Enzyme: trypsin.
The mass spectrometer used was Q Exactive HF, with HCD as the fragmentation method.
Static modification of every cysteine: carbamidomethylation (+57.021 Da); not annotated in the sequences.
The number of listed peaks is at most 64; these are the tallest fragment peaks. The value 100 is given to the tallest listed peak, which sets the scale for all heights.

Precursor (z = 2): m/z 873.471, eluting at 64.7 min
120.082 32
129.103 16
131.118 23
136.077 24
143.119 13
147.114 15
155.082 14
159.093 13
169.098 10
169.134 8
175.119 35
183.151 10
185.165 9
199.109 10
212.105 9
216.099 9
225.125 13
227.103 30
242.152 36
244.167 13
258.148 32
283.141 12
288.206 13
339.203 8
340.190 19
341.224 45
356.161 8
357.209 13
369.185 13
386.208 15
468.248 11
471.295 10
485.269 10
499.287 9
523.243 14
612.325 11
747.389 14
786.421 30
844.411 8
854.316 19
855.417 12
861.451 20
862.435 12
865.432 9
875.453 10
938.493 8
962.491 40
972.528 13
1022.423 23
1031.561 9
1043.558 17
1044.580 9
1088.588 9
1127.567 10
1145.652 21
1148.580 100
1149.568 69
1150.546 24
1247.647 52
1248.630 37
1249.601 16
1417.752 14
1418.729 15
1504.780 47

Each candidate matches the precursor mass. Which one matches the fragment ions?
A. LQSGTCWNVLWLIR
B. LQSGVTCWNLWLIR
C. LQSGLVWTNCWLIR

C = LQSGLVWTNCWLIR. b and y ions matched: 6 for A, 7 for B and 12 for C.

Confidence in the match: confident
Assigned peaks:
159.093: imm(W)
175.119: y1
225.125: b2-NH3
242.152: b2
258.148: internal-SGL
288.206: y2
369.185: b4-NH3
386.208: b4
471.295: a5
499.287: b5
747.389: y5
844.411: y6-NH3
861.451: y6
962.491: y7
1148.580: y8
1247.647: y9
1417.752: y11
1504.780: y12